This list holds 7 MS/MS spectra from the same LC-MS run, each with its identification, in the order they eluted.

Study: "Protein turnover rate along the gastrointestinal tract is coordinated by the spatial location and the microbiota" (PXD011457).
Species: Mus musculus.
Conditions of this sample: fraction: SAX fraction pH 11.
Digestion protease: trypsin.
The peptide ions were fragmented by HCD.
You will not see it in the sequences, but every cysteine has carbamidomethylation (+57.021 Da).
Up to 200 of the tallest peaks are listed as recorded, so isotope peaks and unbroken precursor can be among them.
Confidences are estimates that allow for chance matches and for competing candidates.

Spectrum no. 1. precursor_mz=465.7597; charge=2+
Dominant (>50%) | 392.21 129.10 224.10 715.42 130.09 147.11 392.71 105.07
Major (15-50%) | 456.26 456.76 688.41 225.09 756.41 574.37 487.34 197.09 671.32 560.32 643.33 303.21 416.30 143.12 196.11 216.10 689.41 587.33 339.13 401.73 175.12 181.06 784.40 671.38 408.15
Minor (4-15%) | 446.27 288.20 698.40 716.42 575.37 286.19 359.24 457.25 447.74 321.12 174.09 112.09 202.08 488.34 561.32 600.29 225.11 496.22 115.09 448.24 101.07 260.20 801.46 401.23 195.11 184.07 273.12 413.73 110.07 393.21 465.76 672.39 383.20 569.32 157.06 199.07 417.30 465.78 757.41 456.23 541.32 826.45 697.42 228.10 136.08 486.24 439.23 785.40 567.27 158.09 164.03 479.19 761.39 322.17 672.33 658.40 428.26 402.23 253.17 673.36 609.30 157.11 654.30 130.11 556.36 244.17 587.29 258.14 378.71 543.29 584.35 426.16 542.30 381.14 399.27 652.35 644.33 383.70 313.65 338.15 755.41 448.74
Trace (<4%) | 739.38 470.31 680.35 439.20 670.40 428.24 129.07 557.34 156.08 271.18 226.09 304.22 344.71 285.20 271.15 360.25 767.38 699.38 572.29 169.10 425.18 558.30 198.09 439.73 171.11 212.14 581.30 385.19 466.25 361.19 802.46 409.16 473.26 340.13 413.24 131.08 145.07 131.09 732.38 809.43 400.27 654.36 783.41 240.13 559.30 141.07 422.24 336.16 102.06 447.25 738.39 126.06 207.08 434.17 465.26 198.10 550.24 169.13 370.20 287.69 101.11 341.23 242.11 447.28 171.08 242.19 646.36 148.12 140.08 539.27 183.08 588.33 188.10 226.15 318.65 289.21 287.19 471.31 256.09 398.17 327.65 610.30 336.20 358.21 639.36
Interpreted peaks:
* 147.11 = y1
* 260.20 = y2
* 658.40 = y6
* 715.42 = y7
* 358.21 = y7²⁺
* 422.24 = y8²⁺
* 216.10 = b2
* 273.12 = b3
* 486.24 = b5
* 600.29 = b6
* 671.32 = b7
* 336.16 = b7²⁺
* 784.40 = b8
* 129.10 = y1-H2O
* 130.09 = y1-NH3
* 242.19 = y2-H2O
* 584.35 = y5-NH3
* 698.40 = y7-NH3
* 826.45 = y8-NH3
* 413.73 = y8-NH3²⁺
* 198.09 = b2-H2O
* 199.07 = b2-NH3
* 256.09 = b3-NH3
* 654.30 = b7-NH3
* 327.65 = b7-NH3²⁺
* 767.38 = b8-NH3
* 188.10 = a2
* 572.29 = a6
* 643.33 = a7
* 756.41 = a8
* 465.76 = precursor²⁺
* 271.15 = int(GGR)
* 385.19 = int(GGRN)
* 101.07 = Imm-Q
* 101.11 = Imm-K
* 112.09 = Imm-R-NH3
* 130.11 = y1-H2O 13C
* 131.09 = y1-NH3 13C
* 148.12 = y1 13C
* 644.33 = a7 13C
* 672.33 = b7 13C
* 716.42 = y7 13C
* 757.41 = a8 13C
* 785.40 = b8 13C
Top candidate: SQGGRNALK
Match probability: 99%

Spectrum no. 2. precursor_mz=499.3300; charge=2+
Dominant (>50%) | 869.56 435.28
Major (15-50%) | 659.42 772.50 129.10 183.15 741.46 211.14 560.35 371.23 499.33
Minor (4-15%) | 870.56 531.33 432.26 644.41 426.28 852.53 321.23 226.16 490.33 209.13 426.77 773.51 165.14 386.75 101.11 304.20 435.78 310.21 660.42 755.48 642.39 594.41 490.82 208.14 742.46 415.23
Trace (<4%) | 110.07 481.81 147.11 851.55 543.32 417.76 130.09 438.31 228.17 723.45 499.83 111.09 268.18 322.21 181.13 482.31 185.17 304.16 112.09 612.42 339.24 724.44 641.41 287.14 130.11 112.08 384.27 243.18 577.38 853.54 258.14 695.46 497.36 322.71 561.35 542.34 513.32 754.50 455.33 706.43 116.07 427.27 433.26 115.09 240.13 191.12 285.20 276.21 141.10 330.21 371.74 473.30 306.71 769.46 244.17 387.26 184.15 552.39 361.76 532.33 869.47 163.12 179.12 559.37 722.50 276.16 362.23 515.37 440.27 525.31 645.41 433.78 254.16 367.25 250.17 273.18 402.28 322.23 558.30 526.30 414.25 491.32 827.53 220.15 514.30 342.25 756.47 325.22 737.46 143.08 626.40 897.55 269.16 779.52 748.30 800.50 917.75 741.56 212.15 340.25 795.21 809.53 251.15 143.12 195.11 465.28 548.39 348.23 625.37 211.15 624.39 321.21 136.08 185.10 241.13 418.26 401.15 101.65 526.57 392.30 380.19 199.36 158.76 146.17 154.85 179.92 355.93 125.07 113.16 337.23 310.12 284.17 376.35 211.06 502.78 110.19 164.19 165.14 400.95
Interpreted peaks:
* 147.11 = y1
* 276.16 = y2
* 432.26 = y3
* 560.35 = y4
* 659.42 = y5
* 330.21 = y5²⁺
* 772.50 = y6
* 386.75 = y6²⁺
* 869.56 = y7
* 435.28 = y7²⁺
* 226.16 = b2
* 339.24 = b3
* 438.31 = b4
* 722.50 = b6
* 361.76 = b6²⁺
* 851.55 = b7
* 426.28 = b7²⁺
* 129.10 = y1-H2O
* 130.09 = y1-NH3
* 258.14 = y2-H2O
* 414.25 = y3-H2O
* 415.23 = y3-NH3
* 542.34 = y4-H2O
* 543.32 = y4-NH3
* 641.41 = y5-H2O
* 642.39 = y5-NH3
* 321.21 = y5-H2O²⁺
* 754.50 = y6-H2O
* 755.48 = y6-NH3
* 852.53 = y7-NH3
* 426.77 = y7-NH3²⁺
* 208.14 = b2-H2O
* 209.13 = b2-NH3
* 321.23 = b3-H2O
* 322.21 = b3-NH3
* 211.14 = b4-NH3²⁺
* 548.39 = b5-H2O
* 417.76 = b7-NH3²⁺
* 101.11 = a1
* 490.33 = precursor-H2O²⁺
* 490.82 = precursor-NH3²⁺
* 499.33 = precursor²⁺
* 228.17 = int(VK)
* 285.20 = int(KR)
* 310.21 = int(PLV)
* 384.27 = int(VKR)
* 497.36 = int(LVKR)
* 513.32 = int(VKRE)
* 594.41 = int(PLVKR)
* 723.45 = int(PLVKRE)
* 112.09 = Imm-R-NH3
* 130.11 = y1-H2O 13C
* 322.23 = b3-H2O 13C
* 340.25 = b3 13C
* 387.26 = y6²⁺ 13C
* 418.26 = b7-NH3²⁺ 13C
* 427.27 = y7-NH3²⁺ 13C
* 433.26 = y3 13C
* 435.78 = y7²⁺ 13C
* 491.32 = precursor-NH3²⁺ 13C
* 499.83 = precursor²⁺ 13C
* 561.35 = y4 13C
* 660.42 = y5 13C
* 756.47 = y6-NH3 13C
* 773.51 = y6 13C
* 853.54 = y7-NH3 13C
* 870.56 = y7 13C
Top candidate: KPLVKREK
Match probability: 99%

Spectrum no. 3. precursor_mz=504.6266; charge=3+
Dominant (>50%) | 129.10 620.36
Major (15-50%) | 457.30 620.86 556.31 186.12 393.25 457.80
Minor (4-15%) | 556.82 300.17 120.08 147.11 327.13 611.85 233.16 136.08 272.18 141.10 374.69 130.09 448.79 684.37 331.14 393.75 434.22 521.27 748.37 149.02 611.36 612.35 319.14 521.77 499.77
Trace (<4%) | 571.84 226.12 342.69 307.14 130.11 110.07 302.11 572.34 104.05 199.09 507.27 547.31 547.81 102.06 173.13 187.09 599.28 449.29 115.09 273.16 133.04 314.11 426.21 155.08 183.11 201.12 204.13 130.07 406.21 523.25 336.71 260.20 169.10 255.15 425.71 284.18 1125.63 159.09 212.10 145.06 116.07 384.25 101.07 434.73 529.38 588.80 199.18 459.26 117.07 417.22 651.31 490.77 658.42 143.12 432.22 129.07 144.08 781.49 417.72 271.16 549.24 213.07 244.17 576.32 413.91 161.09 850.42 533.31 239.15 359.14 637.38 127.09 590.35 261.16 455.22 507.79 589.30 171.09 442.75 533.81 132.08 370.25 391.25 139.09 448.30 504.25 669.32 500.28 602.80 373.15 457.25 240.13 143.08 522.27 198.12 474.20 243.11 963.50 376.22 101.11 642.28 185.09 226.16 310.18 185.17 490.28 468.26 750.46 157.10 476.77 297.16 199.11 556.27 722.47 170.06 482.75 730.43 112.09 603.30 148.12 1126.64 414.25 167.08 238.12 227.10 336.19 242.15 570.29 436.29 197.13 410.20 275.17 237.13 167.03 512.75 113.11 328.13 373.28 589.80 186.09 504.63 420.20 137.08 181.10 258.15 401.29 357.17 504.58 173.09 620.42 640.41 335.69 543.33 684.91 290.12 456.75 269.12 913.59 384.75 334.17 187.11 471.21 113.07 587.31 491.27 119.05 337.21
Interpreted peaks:
* 147.11 = y1
* 260.20 = y2
* 373.28 = y3
* 529.38 = y4
* 658.42 = y5
* 913.59 = y7
* 457.30 = y7²⁺
* 543.33 = y9²⁺
* 571.84 = y10²⁺
* 620.36 = y11²⁺
* 413.91 = y11³⁺
* 145.06 = b2
* 273.16 = b3
* 599.28 = b7
* 129.10 = y1-H2O
* 130.09 = y1-NH3
* 640.41 = y5-H2O
* 448.30 = y7-H2O²⁺
* 448.79 = y7-NH3²⁺
* 1125.63 = y10-NH3
* 611.36 = y11-H2O²⁺
* 611.85 = y11-NH3²⁺
* 255.15 = b3-H2O
* 410.20 = b5-NH3
* 117.07 = a2
* 504.63 = precursor³⁺
* 212.10 = int(PGG)
* 327.13 = int(PGGD)
* 101.11 = Imm-K
* 102.06 = Imm-E
* 112.09 = Imm-R-NH3
* 130.11 = y1-H2O 13C
* 148.12 = y1 13C
* 328.13 = int(PGGD) 13C
* 414.25 = y11³⁺ 13C
* 449.29 = y7-NH3²⁺ 13C
* 457.80 = y7²⁺ 13C
* 572.34 = y10²⁺ 13C
* 612.35 = y11-NH3²⁺ 13C
* 620.86 = y11²⁺ 13C
* 1126.64 = y10-NH3 13C
Top candidate: SGKPGGDVRERIIK
Match probability: 99%

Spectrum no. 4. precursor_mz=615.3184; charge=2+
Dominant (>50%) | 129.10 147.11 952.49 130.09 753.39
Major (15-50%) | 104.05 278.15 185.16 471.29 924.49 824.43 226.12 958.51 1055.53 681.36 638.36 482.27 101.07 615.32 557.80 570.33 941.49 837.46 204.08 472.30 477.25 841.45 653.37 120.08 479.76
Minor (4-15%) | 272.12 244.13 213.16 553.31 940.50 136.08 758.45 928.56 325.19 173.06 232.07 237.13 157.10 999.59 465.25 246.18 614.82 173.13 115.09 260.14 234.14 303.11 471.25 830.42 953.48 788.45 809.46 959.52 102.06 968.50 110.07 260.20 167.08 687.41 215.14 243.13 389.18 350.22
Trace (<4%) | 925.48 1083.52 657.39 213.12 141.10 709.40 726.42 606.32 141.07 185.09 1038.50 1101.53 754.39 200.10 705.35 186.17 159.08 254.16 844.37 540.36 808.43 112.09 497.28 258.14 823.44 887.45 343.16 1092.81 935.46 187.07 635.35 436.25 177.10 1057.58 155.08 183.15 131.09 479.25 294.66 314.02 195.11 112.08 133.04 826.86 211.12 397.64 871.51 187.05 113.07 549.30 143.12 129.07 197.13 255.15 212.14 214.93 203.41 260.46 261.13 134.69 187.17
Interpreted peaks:
* 147.11 = y1
* 278.15 = y2
* 477.25 = y4
* 705.35 = y6
* 958.51 = y8
* 479.76 = y8²⁺
* 1057.58 = y9
* 557.80 = y10²⁺
* 173.06 = b2
* 272.12 = b3
* 638.36 = b6
* 753.39 = b7
* 824.43 = b8
* 952.49 = b9
* 1083.52 = b10
* 129.10 = y1-H2O
* 130.09 = y1-NH3
* 260.14 = y2-H2O
* 261.13 = y2-NH3
* 389.18 = y3-NH3
* 940.50 = y8-H2O
* 941.49 = y8-NH3
* 471.25 = y8-NH3²⁺
* 549.30 = y10-NH3²⁺
* 935.46 = b9-NH3
* 244.13 = a3
* 924.49 = a9
* 1055.53 = a10
* 606.32 = precursor-H2O²⁺
* 615.32 = precursor²⁺
* 157.10 = int(GV)
* 159.08 = int(DA-CO)
* 187.07 = int(DA)
* 197.13 = int(VP)
* 200.10 = int(AQ)
* 254.16 = int(PR)
* 482.27 = int(PRID)
* 553.31 = int(PRIDA)
* 681.36 = int(PRIDAQ)
* 101.07 = Imm-Q
* 104.05 = Imm-M
* 112.09 = Imm-R-NH3
* 131.09 = y1-NH3 13C
* 754.39 = b7 13C
* 959.52 = y8 13C
Top candidate: DGVPRIDAQMK
Match probability: 99%

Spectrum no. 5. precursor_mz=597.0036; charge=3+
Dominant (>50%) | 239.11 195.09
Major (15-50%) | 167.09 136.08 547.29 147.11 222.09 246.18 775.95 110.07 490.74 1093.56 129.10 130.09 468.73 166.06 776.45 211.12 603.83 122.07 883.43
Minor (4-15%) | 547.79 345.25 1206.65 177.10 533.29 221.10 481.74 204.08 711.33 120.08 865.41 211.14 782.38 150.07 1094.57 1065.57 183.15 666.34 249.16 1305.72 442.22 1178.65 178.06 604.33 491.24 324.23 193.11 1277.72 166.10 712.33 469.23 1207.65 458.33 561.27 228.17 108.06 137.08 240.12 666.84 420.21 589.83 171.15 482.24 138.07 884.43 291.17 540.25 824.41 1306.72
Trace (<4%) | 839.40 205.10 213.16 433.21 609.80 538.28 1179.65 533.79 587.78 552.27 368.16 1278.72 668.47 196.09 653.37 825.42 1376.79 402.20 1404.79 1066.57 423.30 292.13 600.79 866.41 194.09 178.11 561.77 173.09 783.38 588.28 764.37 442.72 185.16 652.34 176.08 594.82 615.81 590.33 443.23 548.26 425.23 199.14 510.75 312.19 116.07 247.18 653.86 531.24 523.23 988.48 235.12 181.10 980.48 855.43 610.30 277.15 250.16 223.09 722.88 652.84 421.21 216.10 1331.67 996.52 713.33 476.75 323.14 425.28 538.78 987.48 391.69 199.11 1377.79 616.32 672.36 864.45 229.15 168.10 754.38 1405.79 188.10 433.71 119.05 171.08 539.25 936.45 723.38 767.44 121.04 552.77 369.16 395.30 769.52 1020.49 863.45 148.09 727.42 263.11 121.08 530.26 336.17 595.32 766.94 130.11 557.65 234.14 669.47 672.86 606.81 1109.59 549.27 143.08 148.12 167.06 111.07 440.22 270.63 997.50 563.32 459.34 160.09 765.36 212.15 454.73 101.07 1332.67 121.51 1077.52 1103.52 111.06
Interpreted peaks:
* 147.11 = y1
* 246.18 = y2
* 345.25 = y3
* 458.33 = y4
* 668.47 = y6
* 769.52 = y7
* 727.42 = y13²⁺
* 775.95 = y14²⁺
* 563.32 = y15³⁺
* 239.11 = b2
* 336.17 = b3
* 1020.49 = b9
* 510.75 = b9²⁺
* 561.27 = b10²⁺
* 609.80 = b11²⁺
* 1331.67 = b12
* 666.34 = b12²⁺
* 722.88 = b13²⁺
* 129.10 = y1-H2O
* 130.09 = y1-NH3
* 228.17 = y2-H2O
* 229.15 = y2-NH3
* 766.94 = y14-H2O²⁺
* 767.44 = y14-NH3²⁺
* 221.10 = b2-H2O
* 111.06 = b2-H2O²⁺
* 1103.52 = b10-H2O
* 552.27 = b10-H2O²⁺
* 600.79 = b11-H2O²⁺
* 211.12 = a2
* 312.19 = int(TPI)
* 324.23 = int(PII)
* 423.30 = int(PIIV)
* 425.23 = int(PGNR)
* 425.28 = int(TPII)
* 540.25 = int(PGNRD)
* 110.07 = Imm-H
* 111.07 = Imm-H 13C
* 130.11 = y1-H2O 13C
* 148.12 = y1 13C
* 240.12 = b2 13C
* 247.18 = y2 13C
* 459.34 = y4 13C
* 552.77 = b10-H2O²⁺ 13C
* 561.77 = b10²⁺ 13C
* 610.30 = b11²⁺ 13C
* 666.84 = b12²⁺ 13C
* 669.47 = y6 13C
* 723.38 = b13²⁺ 13C
* 776.45 = y14²⁺ 13C
* 1332.67 = b12 13C
Top candidate: THPGNRDLETPIIVVK
Match probability: 99%

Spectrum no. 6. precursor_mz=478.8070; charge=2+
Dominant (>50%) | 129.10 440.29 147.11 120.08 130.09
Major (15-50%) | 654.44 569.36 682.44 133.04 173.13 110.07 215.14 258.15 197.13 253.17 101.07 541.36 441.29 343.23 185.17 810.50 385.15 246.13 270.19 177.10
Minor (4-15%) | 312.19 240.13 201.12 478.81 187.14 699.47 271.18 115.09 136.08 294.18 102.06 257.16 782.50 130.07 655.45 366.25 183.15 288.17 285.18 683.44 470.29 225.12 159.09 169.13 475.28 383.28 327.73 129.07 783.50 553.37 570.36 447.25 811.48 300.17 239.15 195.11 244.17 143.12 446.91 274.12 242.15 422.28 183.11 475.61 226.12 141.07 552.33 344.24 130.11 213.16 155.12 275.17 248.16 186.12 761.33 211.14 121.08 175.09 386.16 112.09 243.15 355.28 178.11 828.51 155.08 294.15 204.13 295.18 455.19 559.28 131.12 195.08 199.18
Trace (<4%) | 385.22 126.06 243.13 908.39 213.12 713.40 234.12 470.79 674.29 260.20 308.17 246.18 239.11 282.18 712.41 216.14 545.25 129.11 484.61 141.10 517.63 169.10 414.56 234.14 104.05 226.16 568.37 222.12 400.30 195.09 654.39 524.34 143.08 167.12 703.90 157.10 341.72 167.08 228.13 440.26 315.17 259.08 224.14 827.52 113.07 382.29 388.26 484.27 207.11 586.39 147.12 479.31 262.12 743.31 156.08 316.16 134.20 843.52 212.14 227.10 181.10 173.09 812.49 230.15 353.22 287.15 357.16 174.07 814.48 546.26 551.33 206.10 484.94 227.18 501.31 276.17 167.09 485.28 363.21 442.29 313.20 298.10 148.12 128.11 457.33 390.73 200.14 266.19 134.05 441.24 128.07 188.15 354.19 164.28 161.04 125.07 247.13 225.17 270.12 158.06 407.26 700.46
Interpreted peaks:
* 147.11 = y1
* 275.17 = y2
* 388.26 = y3
* 843.52 = y6
* 270.19 = b2
* 383.28 = b3
* 569.36 = b4
* 285.18 = b4²⁺
* 682.44 = b5
* 341.72 = b5²⁺
* 810.50 = b6
* 129.10 = y1-H2O
* 130.09 = y1-NH3
* 257.16 = y2-H2O
* 258.15 = y2-NH3
* 253.17 = b2-NH3
* 366.25 = b3-NH3
* 552.33 = b4-NH3
* 355.28 = a3
* 541.36 = a4
* 654.44 = a5
* 782.50 = a6
* 470.29 = precursor-NH3²⁺
* 478.81 = precursor²⁺
* 101.07 = Imm-Q
* 112.09 = Imm-R-NH3
* 159.09 = Imm-W
* 148.12 = y1 13C
* 470.79 = precursor-NH3²⁺ 13C
* 479.31 = precursor²⁺ 13C
* 570.36 = b4 13C
* 655.45 = a5 13C
* 683.44 = b5 13C
* 783.50 = a6 13C
Top candidate: IRLWLQK
Match probability: 98%
Probably mixed in: VLSLNFSECHTK/3 at m/z 478.91, with b2 213.16, y2 248.16, y3 385.22, y4 545.25, y5 674.29, y6 761.33, y7 908.39

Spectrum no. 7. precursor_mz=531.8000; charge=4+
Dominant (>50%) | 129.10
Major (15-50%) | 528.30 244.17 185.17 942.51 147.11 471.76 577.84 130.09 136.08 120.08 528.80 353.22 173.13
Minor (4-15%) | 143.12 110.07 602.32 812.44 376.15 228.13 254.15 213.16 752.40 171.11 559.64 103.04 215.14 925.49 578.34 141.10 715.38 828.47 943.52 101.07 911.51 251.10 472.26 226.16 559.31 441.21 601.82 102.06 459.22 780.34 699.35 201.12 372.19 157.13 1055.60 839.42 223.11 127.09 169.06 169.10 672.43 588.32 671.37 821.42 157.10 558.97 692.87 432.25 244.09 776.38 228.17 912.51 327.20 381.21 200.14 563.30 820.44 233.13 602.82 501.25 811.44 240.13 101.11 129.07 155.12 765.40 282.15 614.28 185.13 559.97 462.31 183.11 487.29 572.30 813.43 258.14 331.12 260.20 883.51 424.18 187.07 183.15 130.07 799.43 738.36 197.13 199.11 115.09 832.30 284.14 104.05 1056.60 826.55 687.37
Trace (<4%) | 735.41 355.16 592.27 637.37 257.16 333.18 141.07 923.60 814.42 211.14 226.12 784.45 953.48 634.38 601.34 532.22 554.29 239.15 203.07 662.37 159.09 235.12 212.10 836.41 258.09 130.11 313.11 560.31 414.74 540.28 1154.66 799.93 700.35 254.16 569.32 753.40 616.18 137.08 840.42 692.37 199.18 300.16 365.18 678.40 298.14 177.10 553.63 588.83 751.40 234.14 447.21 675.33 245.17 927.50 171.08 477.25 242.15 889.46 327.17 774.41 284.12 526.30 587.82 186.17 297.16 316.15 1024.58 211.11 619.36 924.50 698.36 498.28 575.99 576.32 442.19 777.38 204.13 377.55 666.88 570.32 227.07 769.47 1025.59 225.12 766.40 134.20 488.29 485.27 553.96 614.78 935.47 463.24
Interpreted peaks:
* 147.11 = y1
* 244.17 = y2
* 601.34 = y5
* 715.38 = y6
* 828.47 = y7
* 414.74 = y7²⁺
* 942.51 = y8
* 471.76 = y8²⁺
* 1055.60 = y9
* 528.30 = y9²⁺
* 1154.66 = y10
* 577.84 = y10²⁺
* 634.38 = y11²⁺
* 735.41 = y13²⁺
* 799.43 = y14²⁺
* 575.99 = y15³⁺
* 187.07 = b2
* 300.16 = b3
* 129.10 = y1-H2O
* 130.09 = y1-NH3
* 226.16 = y2-H2O
* 698.36 = y6-NH3
* 811.44 = y7-NH3
* 924.50 = y8-H2O
* 925.49 = y8-NH3
* 463.24 = y8-NH3²⁺
* 569.32 = y10-NH3²⁺
* 169.06 = b2-H2O
* 282.15 = b3-H2O
* 381.21 = b4-H2O
* 637.37 = b6-H2O
* 752.40 = b7-H2O
* 839.42 = b8-H2O
* 477.25 = b9-NH3²⁺
* 526.30 = b10-H2O²⁺
* 102.06 = a1
* 298.14 = int(DSL-H2O)
* 313.11 = int(QDS-H2O)
* 316.15 = int(DSL)
* 327.20 = int(VIN)
* 331.12 = int(QDS)
* 372.19 = int(KQD)
* 459.22 = int(KQDS)
* 498.28 = int(NLNR)
* 101.07 = Imm-Q
* 101.11 = Imm-K
* 130.11 = y1-H2O 13C
* 245.17 = y2 13C
* 472.26 = y8²⁺ 13C
* 528.80 = y9²⁺ 13C
* 576.32 = y15³⁺ 13C
* 578.34 = y10²⁺ 13C
* 753.40 = b7-H2O 13C
* 799.93 = y14²⁺ 13C
* 840.42 = b8-H2O 13C
* 943.52 = y8 13C
* 1056.60 = y9 13C
Top candidate: EGIVKQDSLVINLNRSNPK
Match probability: 99%